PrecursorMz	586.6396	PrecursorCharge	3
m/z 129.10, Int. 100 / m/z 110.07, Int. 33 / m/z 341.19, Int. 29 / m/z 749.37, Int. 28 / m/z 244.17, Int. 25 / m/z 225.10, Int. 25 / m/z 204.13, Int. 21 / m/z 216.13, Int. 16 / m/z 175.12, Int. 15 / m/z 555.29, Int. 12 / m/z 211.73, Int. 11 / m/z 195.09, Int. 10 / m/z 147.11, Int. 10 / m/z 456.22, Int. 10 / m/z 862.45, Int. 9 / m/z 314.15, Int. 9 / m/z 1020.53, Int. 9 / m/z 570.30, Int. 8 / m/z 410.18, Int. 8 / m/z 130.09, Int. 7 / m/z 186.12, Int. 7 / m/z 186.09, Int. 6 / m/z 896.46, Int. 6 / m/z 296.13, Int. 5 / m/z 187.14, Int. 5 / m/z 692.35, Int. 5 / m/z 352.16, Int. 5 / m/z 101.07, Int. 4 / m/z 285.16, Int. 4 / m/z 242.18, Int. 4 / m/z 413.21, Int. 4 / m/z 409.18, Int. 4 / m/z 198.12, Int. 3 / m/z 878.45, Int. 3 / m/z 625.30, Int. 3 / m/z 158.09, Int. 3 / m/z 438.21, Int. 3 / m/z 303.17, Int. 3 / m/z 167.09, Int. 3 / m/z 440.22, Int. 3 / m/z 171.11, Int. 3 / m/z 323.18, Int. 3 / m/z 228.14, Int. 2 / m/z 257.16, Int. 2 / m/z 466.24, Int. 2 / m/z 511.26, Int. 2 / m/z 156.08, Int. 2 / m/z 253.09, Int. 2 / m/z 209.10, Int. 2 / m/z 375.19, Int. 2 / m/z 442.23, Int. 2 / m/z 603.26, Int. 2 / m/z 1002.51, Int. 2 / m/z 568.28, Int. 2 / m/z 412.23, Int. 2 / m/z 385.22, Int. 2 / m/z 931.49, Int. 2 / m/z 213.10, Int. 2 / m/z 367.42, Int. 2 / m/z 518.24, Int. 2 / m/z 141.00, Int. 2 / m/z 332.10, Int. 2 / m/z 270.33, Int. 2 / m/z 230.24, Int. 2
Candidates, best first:
* SKSHANIGTIGHVDHGK (99%)
PTMs: none; Calculated monoisotopic mass: 1756.8969 Da; Error: +0.1 ppm; Intensity explained: 78%; Bonds covered: 14 of 16; Taxon: Bacillus subtilis; Residues whose order the peaks leave open: S1-K2, G8-T9
Ions assigned:
y1-H2O: 129.10
imm H: 110.07
y3: 341.19
y7: 749.37
internal SH: 225.10
y2: 204.13
b2: 216.13
y5: 555.29
internal GH: 195.09
y1: 147.11
y4: 456.22
y8: 862.45
y10: 1020.53
internal SHAN: 410.18
y1-NH3: 130.09
y2-H2O: 186.12
internal AN: 186.09
b9: 896.46
internal SHA: 296.13
y6: 692.35
internal HVD: 352.16
b3-H2O: 285.16
internal GHVD: 409.18
b2-H2O: 198.12
b9-H2O: 878.45
b6: 625.30
internal AN-CO: 158.09
y4-H2O: 438.21
b3: 303.17
internal GH-CO: 167.09
b4: 440.22
internal IG: 171.11
y3-H2O: 323.18
internal NI: 228.14
b5: 511.26
internal DH: 253.09
internal HA: 209.10
y7 2+: 375.19
y10-H2O: 1002.51
a4: 412.23

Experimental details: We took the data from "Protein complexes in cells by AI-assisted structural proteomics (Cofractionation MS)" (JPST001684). This one is from Bacillus subtilis subsp. subtilis str. 168. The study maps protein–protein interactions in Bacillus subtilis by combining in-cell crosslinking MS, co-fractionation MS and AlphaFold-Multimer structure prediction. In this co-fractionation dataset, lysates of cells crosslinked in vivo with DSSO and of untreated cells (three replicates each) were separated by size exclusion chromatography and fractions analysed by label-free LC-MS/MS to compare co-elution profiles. Recorded for this sample: strain: 168. Peptides were generated by digestion with trypsin. The measurements were made on Q Exactive.